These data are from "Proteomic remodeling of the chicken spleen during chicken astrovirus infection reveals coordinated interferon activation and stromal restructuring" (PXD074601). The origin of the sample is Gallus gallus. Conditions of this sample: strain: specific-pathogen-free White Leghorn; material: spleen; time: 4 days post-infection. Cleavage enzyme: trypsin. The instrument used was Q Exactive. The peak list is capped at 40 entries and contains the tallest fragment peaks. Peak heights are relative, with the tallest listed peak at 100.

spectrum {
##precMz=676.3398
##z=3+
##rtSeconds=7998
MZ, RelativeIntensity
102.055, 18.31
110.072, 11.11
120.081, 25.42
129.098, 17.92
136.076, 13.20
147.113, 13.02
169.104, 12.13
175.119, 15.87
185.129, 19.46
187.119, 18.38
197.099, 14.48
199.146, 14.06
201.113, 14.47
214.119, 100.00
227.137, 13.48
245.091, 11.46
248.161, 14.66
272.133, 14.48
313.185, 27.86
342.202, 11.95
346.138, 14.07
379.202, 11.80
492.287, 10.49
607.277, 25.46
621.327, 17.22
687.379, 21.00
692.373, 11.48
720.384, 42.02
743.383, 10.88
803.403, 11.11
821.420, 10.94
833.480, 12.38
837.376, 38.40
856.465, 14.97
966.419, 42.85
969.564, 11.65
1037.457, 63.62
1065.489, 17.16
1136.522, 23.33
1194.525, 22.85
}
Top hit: FRSDTITEDELVELMTK
Match probability: 0.99
Elemental formula: C87H143N21O32S
Error: +2.3 ppm
Explained intensity: 27%
Measured neutral mass: 2025.998 Da
Order taken from the database: F1-T5, I6-T7, E8-D9, L11-V12
Annotation: 147.113: y1, 248.161: y2, 379.202: y3, 492.287: y4, 621.327: y5, 833.480: y7, 607.277: b5, 821.420: b7, 1065.489: b9, 1194.525: b10, 803.403: b7-H2O, 342.202: ELV internal, 102.055: E immonium, 120.081: F immonium